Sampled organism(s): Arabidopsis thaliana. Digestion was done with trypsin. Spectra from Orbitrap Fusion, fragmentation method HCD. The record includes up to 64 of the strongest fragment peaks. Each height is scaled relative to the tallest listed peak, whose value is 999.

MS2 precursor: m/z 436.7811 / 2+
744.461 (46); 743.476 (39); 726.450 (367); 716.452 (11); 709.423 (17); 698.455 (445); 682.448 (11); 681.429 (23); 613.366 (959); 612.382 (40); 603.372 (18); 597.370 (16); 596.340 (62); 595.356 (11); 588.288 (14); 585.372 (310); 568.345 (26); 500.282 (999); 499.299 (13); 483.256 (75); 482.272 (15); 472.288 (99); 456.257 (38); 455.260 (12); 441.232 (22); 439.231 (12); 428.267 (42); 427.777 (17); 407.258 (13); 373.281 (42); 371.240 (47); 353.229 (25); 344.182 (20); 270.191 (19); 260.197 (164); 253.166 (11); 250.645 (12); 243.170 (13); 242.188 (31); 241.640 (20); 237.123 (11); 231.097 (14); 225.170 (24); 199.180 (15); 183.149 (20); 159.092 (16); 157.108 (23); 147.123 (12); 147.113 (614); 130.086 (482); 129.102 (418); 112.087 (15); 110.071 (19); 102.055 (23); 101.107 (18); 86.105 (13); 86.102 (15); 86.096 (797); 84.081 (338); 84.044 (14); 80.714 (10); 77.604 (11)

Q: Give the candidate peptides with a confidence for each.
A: RITELLK
ID confidence: high

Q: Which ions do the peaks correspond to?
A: 147.113 y1, 260.197 y2, 373.281 y3, 603.372 y5, 716.452 y6, 270.191 b2, 371.240 b3, 500.282 b4, 250.645 b4++, 613.366 b5, 726.450 b6, 129.102 y1-H2O, 130.086 y1-NH3, 242.188 y2-H2O, 243.170 y2-NH3, 253.166 b2-NH3, 353.229 b3-H2O, 482.272 b4-H2O, 483.256 b4-NH3, 241.640 b4-H2O++, 595.356 b5-H2O, 596.340 b5-NH3, 709.423 b6-NH3, 472.288 a4, 585.372 a5, 698.455 a6, 427.777 precursor-H2O++, 428.267 precursor-NH3++, 231.097 int. TE, 344.182 int. ITE, 84.044 imm(E-H2O), 84.081 imm(K-NH3), 86.096 imm(L/I), 101.107 imm(K), 102.055 imm(E), 112.087 imm(R-NH3)

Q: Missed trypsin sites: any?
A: The missed-cleavage count is 1, with no cut after R1.

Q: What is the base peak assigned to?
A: The peak at m/z 500.282 is b4: the first 4 residues (RITE), charge 1+.